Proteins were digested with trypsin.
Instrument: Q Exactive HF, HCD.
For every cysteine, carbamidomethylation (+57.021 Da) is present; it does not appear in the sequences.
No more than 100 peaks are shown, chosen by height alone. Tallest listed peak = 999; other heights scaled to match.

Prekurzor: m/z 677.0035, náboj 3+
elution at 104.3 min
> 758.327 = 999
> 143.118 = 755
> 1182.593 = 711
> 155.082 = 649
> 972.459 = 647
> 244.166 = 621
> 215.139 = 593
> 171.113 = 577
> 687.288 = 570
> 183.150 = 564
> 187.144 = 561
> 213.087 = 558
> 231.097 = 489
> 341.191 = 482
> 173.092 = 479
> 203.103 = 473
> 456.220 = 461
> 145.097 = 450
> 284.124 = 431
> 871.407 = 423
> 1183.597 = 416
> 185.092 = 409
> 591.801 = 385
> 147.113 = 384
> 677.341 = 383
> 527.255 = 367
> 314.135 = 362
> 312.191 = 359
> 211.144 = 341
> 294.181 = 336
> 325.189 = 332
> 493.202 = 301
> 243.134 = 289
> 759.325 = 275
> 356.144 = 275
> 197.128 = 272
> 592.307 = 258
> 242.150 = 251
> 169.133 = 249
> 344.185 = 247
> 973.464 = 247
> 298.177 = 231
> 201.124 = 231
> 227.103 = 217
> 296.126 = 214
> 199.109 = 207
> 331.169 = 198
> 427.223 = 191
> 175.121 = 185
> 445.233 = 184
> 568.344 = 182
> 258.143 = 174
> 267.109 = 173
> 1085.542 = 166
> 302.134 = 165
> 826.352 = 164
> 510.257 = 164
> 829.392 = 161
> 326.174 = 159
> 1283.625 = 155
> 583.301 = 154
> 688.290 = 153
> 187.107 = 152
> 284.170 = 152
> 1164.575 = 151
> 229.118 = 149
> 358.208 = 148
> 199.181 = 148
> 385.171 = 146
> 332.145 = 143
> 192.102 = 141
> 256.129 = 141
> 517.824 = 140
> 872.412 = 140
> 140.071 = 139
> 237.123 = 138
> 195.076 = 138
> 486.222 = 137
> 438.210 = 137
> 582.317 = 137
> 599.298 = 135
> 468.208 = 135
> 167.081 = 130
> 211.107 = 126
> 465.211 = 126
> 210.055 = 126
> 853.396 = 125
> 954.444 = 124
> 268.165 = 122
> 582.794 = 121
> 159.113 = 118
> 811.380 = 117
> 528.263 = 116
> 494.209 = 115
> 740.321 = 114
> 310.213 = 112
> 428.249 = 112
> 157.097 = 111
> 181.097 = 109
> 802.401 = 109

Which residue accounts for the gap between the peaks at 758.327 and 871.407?
The gap comes to 113.080. The residue that fits is leucine or isoleucine (L/I), residue mass 113.084.

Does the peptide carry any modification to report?
Yes. To be listed: deamidation on N16.

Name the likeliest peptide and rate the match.
ATETTLETPLTIACAN[Deamidated]GHK [0.98]

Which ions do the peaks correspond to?
145.097: a2+, 147.113: y1+, 155.082: b2-H2O+, 173.092: b2+, 284.124: b3-H2O+, 284.170: y2+, 294.181: int TPL-H2O, 302.134: b3+, 312.191: int TPL, 314.135: int TET-H2O, 326.174: int TLE-H2O, 332.145: int TET, 341.191: y3+, 344.185: int TLE, 385.171: b4-H2O+, 438.210: y4-H2O+, 456.220: y4+, 486.222: b5-H2O+, 527.255: y5+, 528.263: y5+ isotope, 582.794: y11-H2O++, 583.301: y11-H2O++ isotope, 591.801: y11++, 592.307: y11++ isotope, 599.298: b6-H2O+, 687.288: y6+, 688.290: y6+ isotope, 758.327: y7+, 759.325: y7+ isotope, 829.392: b8-H2O+, 871.407: y8+, 872.412: y8+ isotope, 954.444: y9-H2O+, 972.459: y9+, 973.464: y9+ isotope, 1085.542: y10+, 1164.575: y11-H2O+, 1182.593: y11+, 1183.597: y11+ isotope

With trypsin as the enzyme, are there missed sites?
Zero missed sites.

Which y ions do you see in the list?
y1, y2, y3, y4, y5, y6, y7, y8, y9, y10 and y11.

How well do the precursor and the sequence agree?
Using the theoretical m/z of 677.0017, one obtains an error of +2.6 ppm.

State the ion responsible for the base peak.
The m/z 758.327 peak is y7+, meaning the last 7 residues (ACANGHK), charge 1+.